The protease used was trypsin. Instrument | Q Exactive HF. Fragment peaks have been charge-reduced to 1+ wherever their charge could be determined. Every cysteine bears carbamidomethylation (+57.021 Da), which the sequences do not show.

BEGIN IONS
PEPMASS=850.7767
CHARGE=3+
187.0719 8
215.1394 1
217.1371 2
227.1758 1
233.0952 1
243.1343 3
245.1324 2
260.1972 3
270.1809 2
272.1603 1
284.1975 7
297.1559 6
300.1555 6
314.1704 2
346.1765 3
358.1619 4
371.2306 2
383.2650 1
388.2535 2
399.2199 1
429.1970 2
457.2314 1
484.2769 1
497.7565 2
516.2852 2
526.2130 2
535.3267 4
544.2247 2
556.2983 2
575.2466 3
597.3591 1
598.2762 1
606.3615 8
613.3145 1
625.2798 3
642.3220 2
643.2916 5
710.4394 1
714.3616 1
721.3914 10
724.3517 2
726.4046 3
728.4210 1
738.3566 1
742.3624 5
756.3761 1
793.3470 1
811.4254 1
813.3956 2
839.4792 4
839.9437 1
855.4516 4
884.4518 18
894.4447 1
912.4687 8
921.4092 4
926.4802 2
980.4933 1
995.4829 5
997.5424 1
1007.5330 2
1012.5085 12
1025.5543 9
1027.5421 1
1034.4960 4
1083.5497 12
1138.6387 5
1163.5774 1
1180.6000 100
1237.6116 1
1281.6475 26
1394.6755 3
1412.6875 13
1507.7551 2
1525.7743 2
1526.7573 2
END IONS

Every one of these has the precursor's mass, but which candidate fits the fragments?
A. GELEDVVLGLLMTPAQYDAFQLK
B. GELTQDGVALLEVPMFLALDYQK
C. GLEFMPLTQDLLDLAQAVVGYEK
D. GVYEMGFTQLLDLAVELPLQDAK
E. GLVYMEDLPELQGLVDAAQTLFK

GELEDVVLGLLMTPAQYDAFQLK, candidate A.

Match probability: 99%
Identified fragments:
mz,ion
260.20,y2
388.25,y3
535.33,y4
606.36,y5
721.39,y6
884.45,y7
1012.51,y8
1083.55,y9
1180.60,y10
1281.65,y11
1412.69,y12
1525.77,y13
187.07,b2
300.16,b3
429.20,b4
544.22,b5
643.29,b6
742.36,b7
855.45,b8
912.47,b9
1025.55,b10
1138.64,b11
371.23,y3-NH3
995.48,y8-NH3
497.76,y8-H2O++
1163.58,y10-NH3
1394.68,y12-H2O
1507.76,y13-H2O
811.43,y14-NH3++
526.21,b5-H2O
625.28,b6-H2O
724.35,b7-H2O
1007.53,b10-H2O
272.16,a3
215.14,int(EL-CO)
217.14,int(LM-CO)
227.18,int(LL)
233.10,int(MT)
243.13,int(EL)
245.13,int(LM)
270.18,int(VLG)
284.20,int(LGL)
297.16,int(PAQ)
314.17,int(DVV)
358.16,int(LED)
383.27,int(VLGL)
457.23,int(LEDV)
575.25,int(PAQYD)